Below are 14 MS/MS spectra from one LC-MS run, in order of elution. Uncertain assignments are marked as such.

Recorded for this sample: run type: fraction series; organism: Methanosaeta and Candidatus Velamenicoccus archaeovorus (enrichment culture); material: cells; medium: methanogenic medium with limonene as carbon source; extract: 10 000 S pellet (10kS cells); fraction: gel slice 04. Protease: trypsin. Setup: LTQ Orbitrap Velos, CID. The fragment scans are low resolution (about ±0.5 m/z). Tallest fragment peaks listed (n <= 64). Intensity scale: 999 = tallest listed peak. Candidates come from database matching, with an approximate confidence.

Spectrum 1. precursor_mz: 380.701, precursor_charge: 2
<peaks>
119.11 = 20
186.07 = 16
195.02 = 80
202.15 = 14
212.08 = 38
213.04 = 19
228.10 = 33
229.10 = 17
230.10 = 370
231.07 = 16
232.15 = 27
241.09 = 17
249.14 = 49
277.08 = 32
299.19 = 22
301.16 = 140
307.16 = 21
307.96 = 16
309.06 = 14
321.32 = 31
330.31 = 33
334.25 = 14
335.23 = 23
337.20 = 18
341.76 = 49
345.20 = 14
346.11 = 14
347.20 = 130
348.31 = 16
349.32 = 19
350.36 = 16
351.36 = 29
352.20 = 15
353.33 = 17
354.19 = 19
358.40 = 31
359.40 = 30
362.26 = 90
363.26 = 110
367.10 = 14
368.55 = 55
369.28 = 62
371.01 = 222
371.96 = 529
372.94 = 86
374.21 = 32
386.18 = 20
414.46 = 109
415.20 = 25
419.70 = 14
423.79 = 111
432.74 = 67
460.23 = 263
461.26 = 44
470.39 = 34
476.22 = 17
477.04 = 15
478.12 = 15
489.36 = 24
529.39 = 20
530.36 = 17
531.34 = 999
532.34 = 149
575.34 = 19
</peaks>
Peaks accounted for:
232.15 y(2)
347.20 y(3)
460.23 y(4)
531.34 y(5)
230.10 b(2)
301.16 b(3)
529.39 b(5)
212.08 b(2)-H2O
371.96 p-H2O 2+
461.26 y(4) isotope
532.34 y(5) isotope
Suggested sequence: TQAIN(+0.98)GR
How sure: 0.95
Calculated mass: 759.3875 Da

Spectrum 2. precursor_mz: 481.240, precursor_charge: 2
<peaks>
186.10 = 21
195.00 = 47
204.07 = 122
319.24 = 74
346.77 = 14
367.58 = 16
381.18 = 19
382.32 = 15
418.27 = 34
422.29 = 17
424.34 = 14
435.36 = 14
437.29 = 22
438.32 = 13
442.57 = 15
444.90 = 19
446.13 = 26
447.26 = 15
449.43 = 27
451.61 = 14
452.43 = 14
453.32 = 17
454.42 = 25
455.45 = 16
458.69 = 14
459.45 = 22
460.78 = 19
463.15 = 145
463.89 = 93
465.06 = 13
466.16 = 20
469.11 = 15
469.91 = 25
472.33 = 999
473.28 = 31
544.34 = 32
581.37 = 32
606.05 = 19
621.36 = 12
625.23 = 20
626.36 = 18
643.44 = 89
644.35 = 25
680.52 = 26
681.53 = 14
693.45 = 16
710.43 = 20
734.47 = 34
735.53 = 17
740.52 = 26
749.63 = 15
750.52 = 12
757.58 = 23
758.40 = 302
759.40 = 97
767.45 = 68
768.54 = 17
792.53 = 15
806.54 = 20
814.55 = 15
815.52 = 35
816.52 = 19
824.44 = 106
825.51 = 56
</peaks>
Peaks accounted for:
204.07 y(2)
319.24 y(3)
418.27 y(4)
581.37 y(5)
680.52 y(6)
767.45 y(7)
824.44 y(8)
195.00 b(2)
544.34 b(5)
643.44 b(6)
758.40 b(7)
815.52 b(8)
186.10 y(2)-H2O
806.54 y(8)-H2O
740.52 b(7)-H2O
472.33 p-H2O 2+
644.35 b(6) isotope
681.53 y(6) isotope
759.40 b(7) isotope
768.54 y(7) isotope
816.52 b(8) isotope
825.51 y(8) isotope
Suggested sequence: HGSVYVN(+0.98)GK
How sure: 0.99
Calculated mass: 960.4665 Da

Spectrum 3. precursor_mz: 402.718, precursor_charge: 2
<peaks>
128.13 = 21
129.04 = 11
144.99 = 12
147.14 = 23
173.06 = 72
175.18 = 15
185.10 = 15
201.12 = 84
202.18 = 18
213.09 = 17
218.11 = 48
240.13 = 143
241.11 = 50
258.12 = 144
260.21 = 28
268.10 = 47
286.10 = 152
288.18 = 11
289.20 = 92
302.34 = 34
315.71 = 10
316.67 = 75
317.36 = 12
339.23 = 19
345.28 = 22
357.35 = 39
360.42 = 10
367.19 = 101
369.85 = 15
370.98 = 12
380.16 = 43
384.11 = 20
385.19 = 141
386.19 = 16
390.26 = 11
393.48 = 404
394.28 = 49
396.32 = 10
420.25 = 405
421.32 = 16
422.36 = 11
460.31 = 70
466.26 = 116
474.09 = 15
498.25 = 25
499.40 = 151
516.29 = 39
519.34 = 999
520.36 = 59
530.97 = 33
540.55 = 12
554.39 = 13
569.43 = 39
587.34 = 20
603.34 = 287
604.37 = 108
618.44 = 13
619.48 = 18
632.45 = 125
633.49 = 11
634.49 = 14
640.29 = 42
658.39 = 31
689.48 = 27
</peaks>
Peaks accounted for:
147.14 y(1)
218.11 y(2)
289.20 y(3)
420.25 y(4)
519.34 y(5)
260.21 y(5) 2+
632.45 y(6)
316.67 y(6) 2+
689.48 y(7)
345.28 y(7) 2+
173.06 b(2)
286.10 b(3)
385.19 b(4)
516.29 b(5)
587.34 b(6)
658.39 b(7)
201.12 y(2)-NH3
268.10 b(3)-H2O
367.19 b(4)-H2O
498.25 b(5)-H2O
569.43 b(6)-H2O
640.29 b(7)-H2O
258.12 a(3)
393.48 p-H2O 2+
386.19 b(4) isotope
421.32 y(4) isotope
520.36 y(5) isotope
633.49 y(6) isotope
Suggested sequence: N(+0.98)GIVMAAK
How sure: 0.99
Calculated mass: 803.4211 Da

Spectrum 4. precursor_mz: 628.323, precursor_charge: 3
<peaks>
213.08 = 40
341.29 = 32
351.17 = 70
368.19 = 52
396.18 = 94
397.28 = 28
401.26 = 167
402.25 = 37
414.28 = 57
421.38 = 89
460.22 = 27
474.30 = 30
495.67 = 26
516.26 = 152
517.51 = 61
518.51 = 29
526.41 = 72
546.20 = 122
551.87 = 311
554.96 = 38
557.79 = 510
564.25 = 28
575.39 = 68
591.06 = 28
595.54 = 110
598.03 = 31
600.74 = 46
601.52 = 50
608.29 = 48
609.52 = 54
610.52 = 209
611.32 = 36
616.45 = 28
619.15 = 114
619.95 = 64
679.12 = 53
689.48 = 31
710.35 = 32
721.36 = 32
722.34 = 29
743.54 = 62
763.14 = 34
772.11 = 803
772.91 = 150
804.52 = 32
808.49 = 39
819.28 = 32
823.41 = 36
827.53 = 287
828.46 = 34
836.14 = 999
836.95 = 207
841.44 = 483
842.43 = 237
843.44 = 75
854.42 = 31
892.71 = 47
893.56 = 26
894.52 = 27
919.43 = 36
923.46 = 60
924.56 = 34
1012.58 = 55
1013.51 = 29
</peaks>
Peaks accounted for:
474.30 y(4)
575.39 y(5)
689.48 y(6)
804.52 y(7)
919.43 y(8)
460.22 y(8) 2+
743.54 y(13) 2+
772.11 y(14) 2+
836.14 y(15) 2+
557.79 y(15) 3+
595.54 y(16) 3+
213.08 b(2)
341.29 b(3)
551.87 y(10) 2+ or y(15)-H2O 3+
Suggested sequence: VLQGERPLAN(+0.98)DNTELGR
How sure: 0.98
Calculated mass: 1881.9545 Da

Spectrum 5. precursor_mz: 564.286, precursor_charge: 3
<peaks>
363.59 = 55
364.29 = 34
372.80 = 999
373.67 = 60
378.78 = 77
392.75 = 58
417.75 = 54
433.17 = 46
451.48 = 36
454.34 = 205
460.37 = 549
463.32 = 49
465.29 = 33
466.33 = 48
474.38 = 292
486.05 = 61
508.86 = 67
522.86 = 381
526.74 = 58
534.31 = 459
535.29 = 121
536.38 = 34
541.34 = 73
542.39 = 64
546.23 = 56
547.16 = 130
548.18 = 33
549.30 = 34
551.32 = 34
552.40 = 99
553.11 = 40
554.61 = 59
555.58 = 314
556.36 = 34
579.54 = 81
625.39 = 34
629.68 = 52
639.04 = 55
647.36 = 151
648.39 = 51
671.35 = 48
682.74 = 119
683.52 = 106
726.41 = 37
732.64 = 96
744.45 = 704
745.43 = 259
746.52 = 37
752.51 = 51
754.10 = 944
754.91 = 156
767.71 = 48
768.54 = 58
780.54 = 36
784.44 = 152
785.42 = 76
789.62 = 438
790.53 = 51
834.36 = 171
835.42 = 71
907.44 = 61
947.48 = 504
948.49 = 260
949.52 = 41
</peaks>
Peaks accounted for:
433.17 y(4)
534.31 y(5)
647.36 y(6)
372.80 y(7) 2+
907.44 y(8)
454.34 y(8) 2+
754.10 y(13) 2+
789.62 y(14) 2+
671.35 b(6)
784.44 b(7)
392.75 b(7) 2+
947.48 b(8)
474.38 b(8) 2+
522.86 b(9) 2+
579.54 b(10) 2+
744.45 y(7) or b(13) 2+
535.29 y(5) isotope
648.39 y(6) isotope
785.42 b(7) isotope
948.49 b(8) isotope
Suggested sequence: IAGYHEIYPITNN(+0.98)GK
How sure: 0.75
Close rivals: IAGYHEIYPITN(+0.98)NGK, 0.25

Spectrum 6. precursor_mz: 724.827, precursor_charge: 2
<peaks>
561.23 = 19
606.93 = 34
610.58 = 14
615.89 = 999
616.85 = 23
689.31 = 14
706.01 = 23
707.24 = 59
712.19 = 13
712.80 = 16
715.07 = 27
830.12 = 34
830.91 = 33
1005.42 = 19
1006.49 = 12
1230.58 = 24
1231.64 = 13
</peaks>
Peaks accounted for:
561.23 y(4)
1230.58 y(10)
615.89 y(10) 2+
606.93 y(10)-H2O 2+
1231.64 y(10) isotope
Suggested sequence: SMPQN(+0.98)DTIEAWR
How sure: 0.60

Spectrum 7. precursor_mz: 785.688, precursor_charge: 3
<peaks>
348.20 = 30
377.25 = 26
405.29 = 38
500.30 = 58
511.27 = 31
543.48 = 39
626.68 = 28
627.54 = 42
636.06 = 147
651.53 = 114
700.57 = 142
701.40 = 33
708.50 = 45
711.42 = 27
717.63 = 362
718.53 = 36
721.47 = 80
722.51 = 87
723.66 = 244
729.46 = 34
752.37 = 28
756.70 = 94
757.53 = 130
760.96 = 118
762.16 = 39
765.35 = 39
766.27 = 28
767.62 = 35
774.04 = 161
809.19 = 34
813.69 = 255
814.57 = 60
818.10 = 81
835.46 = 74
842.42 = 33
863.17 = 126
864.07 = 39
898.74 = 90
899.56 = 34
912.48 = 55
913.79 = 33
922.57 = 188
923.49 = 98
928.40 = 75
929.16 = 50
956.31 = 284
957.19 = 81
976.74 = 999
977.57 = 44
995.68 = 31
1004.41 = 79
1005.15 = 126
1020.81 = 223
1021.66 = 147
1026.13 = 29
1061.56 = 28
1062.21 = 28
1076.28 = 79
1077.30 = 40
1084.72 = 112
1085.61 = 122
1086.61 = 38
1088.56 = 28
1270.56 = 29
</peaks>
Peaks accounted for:
627.54 y(10) 2+
700.57 y(11) 2+
813.69 y(13) 2+
863.17 y(14) 2+
956.31 y(16) 2+
1020.81 y(17) 2+
729.46 b(7)
842.42 b(8)
717.63 y(18)-H2O 3+
757.53 y(12) 2+ or y(6)
Suggested sequence: ADQEDAVIIFDHN(+0.98)ESQYGFR
How sure: 0.75
Close rivals: ADQEDAVIIFDHNESQ(+0.98)YGFR, 0.10

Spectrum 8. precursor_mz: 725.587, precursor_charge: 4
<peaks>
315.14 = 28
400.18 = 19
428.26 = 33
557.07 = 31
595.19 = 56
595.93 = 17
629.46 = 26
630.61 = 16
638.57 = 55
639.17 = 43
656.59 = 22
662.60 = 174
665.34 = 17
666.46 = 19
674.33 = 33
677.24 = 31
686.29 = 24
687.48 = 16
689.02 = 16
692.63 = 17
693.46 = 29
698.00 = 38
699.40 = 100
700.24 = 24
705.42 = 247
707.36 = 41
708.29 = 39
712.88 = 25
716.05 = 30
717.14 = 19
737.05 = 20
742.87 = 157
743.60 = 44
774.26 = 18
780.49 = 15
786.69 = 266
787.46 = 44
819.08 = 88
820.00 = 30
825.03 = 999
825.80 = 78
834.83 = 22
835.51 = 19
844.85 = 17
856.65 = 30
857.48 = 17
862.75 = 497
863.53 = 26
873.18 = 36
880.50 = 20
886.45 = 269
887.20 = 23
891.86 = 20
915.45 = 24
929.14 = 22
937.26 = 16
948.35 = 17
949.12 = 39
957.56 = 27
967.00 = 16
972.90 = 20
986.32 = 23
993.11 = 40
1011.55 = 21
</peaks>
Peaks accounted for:
957.56 y(18) 2+
993.11 y(19) 2+
662.60 y(19) 3+
705.42 y(20) 3+
742.87 y(21) 3+
786.69 y(22) 3+
825.03 y(23) 3+
862.75 y(24) 3+
886.45 y(25) 3+
315.14 b(4)
428.26 b(5)
674.33 b(7)
915.45 b(9)
699.40 y(20)-H2O 3+ or y(20)-NH3 3+
819.08 y(23)-H2O 3+ or y(23)-NH3 3+
Suggested sequence: GGEALDMLQAMNTGHDGSLTTIHAN(+0.98)STR
How sure: 0.85
Calculated mass: 2898.3236 Da

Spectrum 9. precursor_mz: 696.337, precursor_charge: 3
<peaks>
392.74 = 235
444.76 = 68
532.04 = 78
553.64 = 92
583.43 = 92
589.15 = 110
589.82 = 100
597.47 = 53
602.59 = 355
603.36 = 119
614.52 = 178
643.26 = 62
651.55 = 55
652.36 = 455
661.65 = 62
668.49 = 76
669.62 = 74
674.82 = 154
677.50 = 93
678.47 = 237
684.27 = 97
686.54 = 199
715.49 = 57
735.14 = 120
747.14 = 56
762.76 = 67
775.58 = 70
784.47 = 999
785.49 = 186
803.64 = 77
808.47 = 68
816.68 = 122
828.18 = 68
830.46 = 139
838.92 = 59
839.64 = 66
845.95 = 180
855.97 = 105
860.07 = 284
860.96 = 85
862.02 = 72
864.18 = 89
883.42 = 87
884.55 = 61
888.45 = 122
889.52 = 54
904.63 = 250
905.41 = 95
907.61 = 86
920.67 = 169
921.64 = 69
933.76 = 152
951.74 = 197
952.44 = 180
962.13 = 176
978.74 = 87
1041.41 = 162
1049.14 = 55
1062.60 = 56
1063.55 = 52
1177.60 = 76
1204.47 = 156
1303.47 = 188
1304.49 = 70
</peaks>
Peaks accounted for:
602.59 y(5)
715.49 y(6)
830.46 y(7)
614.52 y(10) 2+
678.47 y(11) 2+
735.14 y(12) 2+
816.68 y(13) 2+
860.07 y(14) 2+
933.76 y(15) 2+
962.13 y(16) 2+
686.54 b(11) 2+
828.18 b(14) 2+
677.50 b(11)-H2O 2+
883.42 b(15)-H2O 2+
Suggested sequence: YGFSYLQHM(+15.99)IDLGLEQR at M+1
How sure: 0.85
Calculated mass: 2084.9990 Da

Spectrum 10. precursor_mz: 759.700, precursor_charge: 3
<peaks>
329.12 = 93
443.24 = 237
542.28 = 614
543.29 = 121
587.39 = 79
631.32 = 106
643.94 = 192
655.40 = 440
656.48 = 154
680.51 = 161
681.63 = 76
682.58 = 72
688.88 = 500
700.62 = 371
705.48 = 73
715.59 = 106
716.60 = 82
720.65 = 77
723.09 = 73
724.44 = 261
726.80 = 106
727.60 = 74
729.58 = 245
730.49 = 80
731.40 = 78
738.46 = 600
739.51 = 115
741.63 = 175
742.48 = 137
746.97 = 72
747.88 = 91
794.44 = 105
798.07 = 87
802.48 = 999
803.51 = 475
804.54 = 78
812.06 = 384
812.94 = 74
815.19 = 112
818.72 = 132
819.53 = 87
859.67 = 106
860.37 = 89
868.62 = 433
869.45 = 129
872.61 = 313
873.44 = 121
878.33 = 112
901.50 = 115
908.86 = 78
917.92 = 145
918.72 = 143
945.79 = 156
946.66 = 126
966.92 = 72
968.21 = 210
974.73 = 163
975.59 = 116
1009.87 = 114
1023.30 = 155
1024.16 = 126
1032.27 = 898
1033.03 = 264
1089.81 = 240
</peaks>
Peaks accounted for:
329.12 y(3)
443.24 y(4)
542.28 y(5)
655.40 y(6)
802.48 y(7)
901.50 y(8)
643.94 y(11) 2+
700.62 y(12) 2+
815.19 y(14) 2+
872.61 y(15) 2+
974.73 y(17) 2+
1032.27 y(18) 2+
1089.81 y(19) 2+
878.33 b(8)
688.88 b(12) 2+
738.46 b(13) 2+
812.06 b(14) 2+
868.62 b(15) 2+
917.92 b(16) 2+
908.86 b(16)-H2O 2+
543.29 y(5) isotope
656.48 y(6) isotope
803.51 y(7) isotope
Suggested sequence: VDN(+0.98)GFDNDIRNDVFIVNPGR
How sure: 0.85
Close rivals: VDNGFDN(+0.98)DIRNDVFIVNPGR, 0.05
Calculated mass: 2276.0822 Da

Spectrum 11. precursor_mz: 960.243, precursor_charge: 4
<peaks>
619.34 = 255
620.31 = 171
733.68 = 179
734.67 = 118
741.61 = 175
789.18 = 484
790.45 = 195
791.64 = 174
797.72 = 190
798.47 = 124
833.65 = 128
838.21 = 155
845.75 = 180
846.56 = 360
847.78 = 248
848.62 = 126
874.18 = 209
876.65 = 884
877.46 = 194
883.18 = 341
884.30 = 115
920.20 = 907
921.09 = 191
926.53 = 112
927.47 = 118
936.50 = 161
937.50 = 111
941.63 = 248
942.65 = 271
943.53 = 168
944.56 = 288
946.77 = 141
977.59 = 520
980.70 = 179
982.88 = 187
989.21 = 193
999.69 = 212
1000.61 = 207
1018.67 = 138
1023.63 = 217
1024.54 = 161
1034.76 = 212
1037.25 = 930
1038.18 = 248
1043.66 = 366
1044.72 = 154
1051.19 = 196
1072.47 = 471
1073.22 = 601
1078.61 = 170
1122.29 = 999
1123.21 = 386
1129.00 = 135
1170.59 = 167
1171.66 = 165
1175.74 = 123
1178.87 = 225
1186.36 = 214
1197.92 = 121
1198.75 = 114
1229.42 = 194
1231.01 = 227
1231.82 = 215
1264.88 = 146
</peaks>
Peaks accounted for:
876.65 y(16) 2+
920.20 y(17) 2+
1037.25 y(19) 2+
1122.29 y(21) 2+
1178.87 y(22) 2+
1229.42 y(23) 2+
1264.88 y(24) 2+
741.61 b(15) 2+
883.18 b(18) 2+
1043.66 b(21) 2+
1186.36 b(24) 2+
1072.47 y(20) 2+ or b(22) 2+
Suggested sequence: LVARDPDPASATDATLVAYASGLDGAQHC(+71.04)LVVDNIVK at M+1
How sure: 0.90
Calculated mass: 3835.9415 Da

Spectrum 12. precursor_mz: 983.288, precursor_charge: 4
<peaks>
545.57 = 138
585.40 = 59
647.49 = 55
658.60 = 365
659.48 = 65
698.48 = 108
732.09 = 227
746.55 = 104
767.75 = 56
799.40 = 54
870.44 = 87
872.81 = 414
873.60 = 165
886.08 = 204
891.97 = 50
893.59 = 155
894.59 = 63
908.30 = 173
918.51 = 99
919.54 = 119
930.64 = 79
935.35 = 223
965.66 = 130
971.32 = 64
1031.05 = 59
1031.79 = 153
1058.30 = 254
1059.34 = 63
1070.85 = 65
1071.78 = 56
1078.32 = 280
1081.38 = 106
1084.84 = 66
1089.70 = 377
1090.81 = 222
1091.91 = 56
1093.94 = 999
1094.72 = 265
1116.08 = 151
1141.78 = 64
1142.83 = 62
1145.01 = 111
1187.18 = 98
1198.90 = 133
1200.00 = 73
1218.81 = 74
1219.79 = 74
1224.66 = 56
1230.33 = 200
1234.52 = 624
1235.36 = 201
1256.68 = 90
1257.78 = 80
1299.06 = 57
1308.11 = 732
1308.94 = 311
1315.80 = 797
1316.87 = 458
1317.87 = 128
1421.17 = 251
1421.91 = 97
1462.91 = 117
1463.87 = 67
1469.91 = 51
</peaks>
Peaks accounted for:
746.55 y(7)
893.59 y(8)
1089.70 y(10)
545.57 y(10) 2+
1218.81 y(11)
1315.80 y(12)
658.60 y(12) 2+
1462.91 y(13)
732.09 y(13) 2+
767.75 y(14) 2+
908.30 y(17) 2+
1031.05 y(19) 2+
1145.01 y(21) 2+
930.64 y(25) 3+
1078.32 y(30) 3+
1116.08 y(31) 3+
585.40 b(5)
698.48 b(6)
870.44 b(8)
1070.85 b(10)
1141.78 b(11)
1256.68 b(12)
886.08 b(16) 2+
1093.94 b(20) 2+
1234.52 b(23) 2+
1308.11 b(24) 2+
1421.17 b(26) 2+
1469.91 b(27) 2+
1187.18 b(33) 3+
872.81 b(24) 3+ or y(16) 2+
894.59 y(8) isotope
1071.78 b(10) isotope
1090.81 y(10) isotope
1257.78 b(12) isotope
1316.87 y(12) isotope
1463.87 y(13) isotope
Suggested sequence: LKETLLGDSLADEKQQ(+0.98)VVFAPIAFPEPVFSSSIKPK
How sure: 0.50
Close rivals: LKETLLGDSLADEKQ(+0.98)QVVFAPIAFPEPVFSSSIKPK, 0.35; LKETLLGDSLADEKQQVVFAPIAFPEPVFSSSIKPK at M+1, 0.10

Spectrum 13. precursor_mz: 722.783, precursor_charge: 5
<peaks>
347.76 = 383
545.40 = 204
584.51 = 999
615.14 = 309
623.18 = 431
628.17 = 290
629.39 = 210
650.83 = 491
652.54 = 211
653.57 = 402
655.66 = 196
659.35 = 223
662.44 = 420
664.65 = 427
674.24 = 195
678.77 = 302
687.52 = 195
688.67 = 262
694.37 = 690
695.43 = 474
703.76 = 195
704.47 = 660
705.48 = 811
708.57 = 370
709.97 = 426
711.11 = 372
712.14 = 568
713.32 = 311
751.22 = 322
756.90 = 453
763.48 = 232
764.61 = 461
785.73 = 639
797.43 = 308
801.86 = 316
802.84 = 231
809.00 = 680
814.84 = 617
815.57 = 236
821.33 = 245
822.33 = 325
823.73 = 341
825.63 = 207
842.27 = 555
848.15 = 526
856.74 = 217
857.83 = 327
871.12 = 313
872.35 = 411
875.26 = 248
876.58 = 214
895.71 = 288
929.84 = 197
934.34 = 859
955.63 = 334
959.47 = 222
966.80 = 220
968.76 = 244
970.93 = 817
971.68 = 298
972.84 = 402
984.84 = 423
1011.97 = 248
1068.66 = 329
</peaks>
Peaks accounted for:
694.37 y(6)
984.84 y(17) 2+
955.63 b(10)
1068.66 b(11)
821.33 b(17) 2+
872.35 b(18) 2+
Suggested sequence: IPVGGLTLFGIVSSVSNTPSLIEVN(+0.98)KYEPDYGSR
How sure: 0.50
Close rivals: IPVGGLTLFGIVSSVSNTPSLIEVNKYEPDYGSR at M+1, 0.40

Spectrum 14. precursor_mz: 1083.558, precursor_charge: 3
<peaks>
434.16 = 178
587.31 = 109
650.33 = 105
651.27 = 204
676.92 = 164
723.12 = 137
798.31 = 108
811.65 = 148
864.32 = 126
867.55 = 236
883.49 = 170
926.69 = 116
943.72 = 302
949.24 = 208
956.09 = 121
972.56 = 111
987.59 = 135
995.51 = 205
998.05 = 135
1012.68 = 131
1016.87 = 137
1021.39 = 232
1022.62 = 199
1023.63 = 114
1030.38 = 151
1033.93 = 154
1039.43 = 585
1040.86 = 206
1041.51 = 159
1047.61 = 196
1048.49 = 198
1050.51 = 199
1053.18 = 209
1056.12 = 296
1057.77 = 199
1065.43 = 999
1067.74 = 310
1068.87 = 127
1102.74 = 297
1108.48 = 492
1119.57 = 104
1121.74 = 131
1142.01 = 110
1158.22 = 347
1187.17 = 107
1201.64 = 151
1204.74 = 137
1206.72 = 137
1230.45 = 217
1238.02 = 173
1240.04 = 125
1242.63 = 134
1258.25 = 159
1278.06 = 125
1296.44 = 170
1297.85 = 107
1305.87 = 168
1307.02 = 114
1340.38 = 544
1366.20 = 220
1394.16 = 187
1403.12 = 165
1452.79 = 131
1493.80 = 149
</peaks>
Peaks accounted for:
926.69 y(9)
995.51 y(18) 2+
1403.12 b(26) 2+
1297.85 y(12)-H2O
Suggested sequence: MTEELEIASGPTFVVDN(+0.98)VEIFGIVNVPSLK
How sure: 0.40